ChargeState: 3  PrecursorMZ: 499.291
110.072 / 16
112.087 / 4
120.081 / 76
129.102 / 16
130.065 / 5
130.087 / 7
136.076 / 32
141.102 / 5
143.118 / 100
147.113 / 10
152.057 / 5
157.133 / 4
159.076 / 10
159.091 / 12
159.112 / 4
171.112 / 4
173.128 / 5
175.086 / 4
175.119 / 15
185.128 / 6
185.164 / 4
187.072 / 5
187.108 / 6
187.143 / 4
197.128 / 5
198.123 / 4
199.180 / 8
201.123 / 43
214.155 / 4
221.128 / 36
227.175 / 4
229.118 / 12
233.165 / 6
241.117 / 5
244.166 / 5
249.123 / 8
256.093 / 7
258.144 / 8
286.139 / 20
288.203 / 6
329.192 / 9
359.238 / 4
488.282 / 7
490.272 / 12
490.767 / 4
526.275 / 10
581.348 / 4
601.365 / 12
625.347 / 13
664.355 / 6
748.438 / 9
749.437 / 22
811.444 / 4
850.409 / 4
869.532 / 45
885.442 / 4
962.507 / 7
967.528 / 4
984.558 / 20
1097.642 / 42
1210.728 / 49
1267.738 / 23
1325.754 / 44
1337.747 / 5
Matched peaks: y1+ +R 175.119; y3+ +PG 329.192; y8+ 869.532; y9+ +D 984.558; y10+ +L 1097.642; y11+ +I 1210.728; y12+ +D 1325.754; b1+ +[+57.0215]-I 171.112; b2+ +D 286.139; y5-NH3+ 581.348; y9-NH3+ 967.528; a1+ 143.118; a2+ 258.144; precursor++ 748.438; int(AL-CO) 157.133; int(SA) 159.076; int(AL) 185.128; int(IL-CO) 199.180; int(DI-CO) 201.123; int(IL) 227.175; int(DI) 229.118; Imm-R-NH3 112.087
Potential peptides:
  [+57.0215]-IDILDSALLRPGR [0.75]
  ID[+57.0215]ILDSALLRPGR [0.10]
The doubt is over which residue is modified.
Precursor neutral mass: 1494.851 Da

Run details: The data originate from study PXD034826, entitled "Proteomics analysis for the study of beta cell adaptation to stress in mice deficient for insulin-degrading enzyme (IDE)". The sample originates from Mus musculus. Conditions of this sample: strain: NOD; material: pancreatic islets. The digesting enzyme was trypsin. Spectra from timsTOF. The peak lists were processed by MaxQuant, which moves fragments of known charge to their 1+ m/z.